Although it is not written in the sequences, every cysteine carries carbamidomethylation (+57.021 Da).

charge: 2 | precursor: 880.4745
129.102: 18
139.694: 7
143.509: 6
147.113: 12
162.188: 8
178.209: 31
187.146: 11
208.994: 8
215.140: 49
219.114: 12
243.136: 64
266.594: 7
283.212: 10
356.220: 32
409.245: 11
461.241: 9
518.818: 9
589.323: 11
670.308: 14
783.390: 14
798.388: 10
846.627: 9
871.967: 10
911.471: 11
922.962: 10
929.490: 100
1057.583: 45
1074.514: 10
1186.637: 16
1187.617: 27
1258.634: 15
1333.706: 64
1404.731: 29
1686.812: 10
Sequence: ELLAFEKPKDEAELK
P(correct): 99%
Modifications: none; Formula: C80H130N18O26; Calculated monoisotopic mass: 1758.9404 Da; Error: -3.4 ppm; Explained intensity: 70%; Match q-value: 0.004; From protein: Protein peste-like isoform X1 (LOC113497454, A0A7E5VWV3); Protein positions: 498-512; Stretches of unproven order: E1-L2, P8-D10, E11-L14
Matched peaks: 147.113 -> y1, 589.323 -> y5, 929.490 -> y8, 1057.583 -> y9, 1186.637 -> y10, 1333.706 -> y11, 1404.731 -> y12, 243.136 -> b2, 356.220 -> b3, 129.102 -> y1-H2O, 409.245 -> b4-H2O, 215.140 -> a2, 871.967 -> precursor-NH3(2+), 219.114 -> int. AF, 461.241 -> int. LAFE, 670.308 -> int. PKDEAE

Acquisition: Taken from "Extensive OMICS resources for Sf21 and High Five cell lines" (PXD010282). The study covers Spodoptera frugiperda and Trichoplusia ni. Experimental condition: strain: High Five; material: cells; extract: tryptic peptides, high pH reversed-phase prefractionated; method: MaxQuant Andromeda peak list, HCD FTMS. The protease used was trypsin. The peak lists were processed by MaxQuant, which moves fragments of known charge to their 1+ m/z.